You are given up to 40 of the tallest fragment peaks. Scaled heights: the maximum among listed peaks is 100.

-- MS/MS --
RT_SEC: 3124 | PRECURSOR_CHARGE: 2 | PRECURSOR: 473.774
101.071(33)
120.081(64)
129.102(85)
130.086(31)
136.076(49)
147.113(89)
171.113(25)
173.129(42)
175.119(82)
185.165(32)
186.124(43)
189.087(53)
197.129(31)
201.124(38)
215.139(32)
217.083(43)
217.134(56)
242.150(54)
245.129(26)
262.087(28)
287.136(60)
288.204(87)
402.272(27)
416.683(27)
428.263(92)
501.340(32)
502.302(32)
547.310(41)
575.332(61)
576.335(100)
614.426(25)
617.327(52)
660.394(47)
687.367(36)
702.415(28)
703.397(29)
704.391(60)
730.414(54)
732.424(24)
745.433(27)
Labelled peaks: 129.102 y1-H2O, 130.086 y1-NH3, 147.113 y1, 262.087 b2, 402.272 y4, 501.340 y5, 614.426 y6
Ranked matches:
1) M[+15.9949]NALVAAIK (0.90)
Formula: C41H75N11O12S; Explained intensity: 17%; Bonds covered: 5 of 8; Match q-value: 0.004; Measured neutral mass: 945.533 Da

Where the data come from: Proteolysis was carried out with trypsin. Measured on Orbitrap Fusion Lumos.